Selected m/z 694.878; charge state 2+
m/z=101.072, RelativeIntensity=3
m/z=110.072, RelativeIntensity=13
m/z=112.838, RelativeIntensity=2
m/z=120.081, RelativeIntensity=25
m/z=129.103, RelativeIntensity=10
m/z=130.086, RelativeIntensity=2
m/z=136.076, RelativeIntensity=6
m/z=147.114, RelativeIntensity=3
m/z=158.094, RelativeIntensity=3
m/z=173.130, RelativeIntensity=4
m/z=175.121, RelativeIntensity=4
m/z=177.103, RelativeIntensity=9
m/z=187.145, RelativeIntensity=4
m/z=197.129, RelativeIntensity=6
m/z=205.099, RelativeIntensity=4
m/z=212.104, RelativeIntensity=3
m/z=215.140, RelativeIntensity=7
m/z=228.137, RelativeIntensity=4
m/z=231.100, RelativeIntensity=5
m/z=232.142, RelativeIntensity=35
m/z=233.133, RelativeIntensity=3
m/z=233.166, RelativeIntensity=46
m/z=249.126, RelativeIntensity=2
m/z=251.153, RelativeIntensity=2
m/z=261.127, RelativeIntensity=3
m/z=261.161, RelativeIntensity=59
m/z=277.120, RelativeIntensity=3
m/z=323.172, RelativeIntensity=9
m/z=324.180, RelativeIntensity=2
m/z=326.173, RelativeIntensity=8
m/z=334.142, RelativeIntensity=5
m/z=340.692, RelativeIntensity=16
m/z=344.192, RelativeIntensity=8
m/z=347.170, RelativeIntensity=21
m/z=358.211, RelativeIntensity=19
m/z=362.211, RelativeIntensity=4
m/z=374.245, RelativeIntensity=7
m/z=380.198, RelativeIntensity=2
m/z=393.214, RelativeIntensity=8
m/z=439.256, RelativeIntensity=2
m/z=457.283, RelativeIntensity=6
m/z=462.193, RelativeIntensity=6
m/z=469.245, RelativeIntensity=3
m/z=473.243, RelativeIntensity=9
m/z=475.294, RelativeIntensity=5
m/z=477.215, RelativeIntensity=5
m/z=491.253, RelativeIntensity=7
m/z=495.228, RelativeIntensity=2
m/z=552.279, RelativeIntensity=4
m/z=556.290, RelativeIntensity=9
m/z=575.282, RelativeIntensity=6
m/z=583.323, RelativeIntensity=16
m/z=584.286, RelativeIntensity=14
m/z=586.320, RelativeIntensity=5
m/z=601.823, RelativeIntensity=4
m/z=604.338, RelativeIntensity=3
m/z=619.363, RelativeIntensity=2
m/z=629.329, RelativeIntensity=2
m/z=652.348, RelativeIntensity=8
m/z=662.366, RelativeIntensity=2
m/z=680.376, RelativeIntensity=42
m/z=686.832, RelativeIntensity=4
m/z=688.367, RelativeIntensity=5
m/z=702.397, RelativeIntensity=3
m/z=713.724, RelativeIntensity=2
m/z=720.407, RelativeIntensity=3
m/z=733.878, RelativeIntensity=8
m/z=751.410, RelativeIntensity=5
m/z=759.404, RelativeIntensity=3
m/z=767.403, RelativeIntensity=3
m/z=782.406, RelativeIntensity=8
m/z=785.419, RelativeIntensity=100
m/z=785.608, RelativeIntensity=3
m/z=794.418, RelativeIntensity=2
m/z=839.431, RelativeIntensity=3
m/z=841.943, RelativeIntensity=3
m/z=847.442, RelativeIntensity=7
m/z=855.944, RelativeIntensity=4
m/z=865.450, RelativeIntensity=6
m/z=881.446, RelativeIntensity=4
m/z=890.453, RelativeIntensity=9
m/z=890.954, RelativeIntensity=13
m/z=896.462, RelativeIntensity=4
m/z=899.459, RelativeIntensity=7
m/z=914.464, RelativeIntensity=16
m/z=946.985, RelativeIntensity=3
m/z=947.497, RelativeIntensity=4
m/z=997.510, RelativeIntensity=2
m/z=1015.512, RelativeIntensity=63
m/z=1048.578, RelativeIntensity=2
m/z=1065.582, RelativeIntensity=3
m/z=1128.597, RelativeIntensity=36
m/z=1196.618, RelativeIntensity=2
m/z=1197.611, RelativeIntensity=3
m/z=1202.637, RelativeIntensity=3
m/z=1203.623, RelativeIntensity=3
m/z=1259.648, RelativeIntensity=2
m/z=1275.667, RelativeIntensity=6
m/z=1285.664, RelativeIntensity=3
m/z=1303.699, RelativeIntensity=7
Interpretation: IFITEPLLDN[Deamidated]GR - very high
PTMs: deamidation on N10 | Calculated mass: 1387.7347 Da | Backbone bonds with an ion: 11 of 11 | Protein: Adenylyl-sulfate reductase (DEACI_0465, A0A8S0XAH9) | Organism: Acididesulfobacillus acetoxydans | Precursor neutral mass: 1387.741 Da | Order taken from the database: none
Peak labels: {"imm F": 120.081, "y1-17": 158.094, "y1": 175.121, "internal IT-28": 187.145, "internal IT-18": 197.129, "internal IT": 215.140, "internal TE": 231.100, "y2": 232.142, "a2": 233.166, "b2": 261.161, "y3": 347.170, "internal FIT": 362.211, "b3": 374.245, "y7(2+)": 393.214, "internal PLLD": 439.256, "b4-18": 457.283, "y4": 462.193, "b4": 475.294, "internal FITE": 491.253, "y10-17(2+)": 556.290, "y5": 575.282, "b5": 604.338, "y11-18(2+)": 629.329, "y6": 688.367, "y7-18": 767.403, "y7": 785.419, "y8": 914.464, "y9-18": 997.510, "y9": 1015.512, "y10": 1128.597, "b11-18": 1196.618, "b11-17": 1197.611, "y11": 1275.667}

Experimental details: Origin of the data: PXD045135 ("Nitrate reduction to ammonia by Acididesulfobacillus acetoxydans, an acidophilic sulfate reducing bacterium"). The sample is from Acididesulfobacillus acetoxydans. The sample was digested using trypsin. The peptide ions were fragmented by HCD; the mass spectrometer was Orbitrap Exploris 480.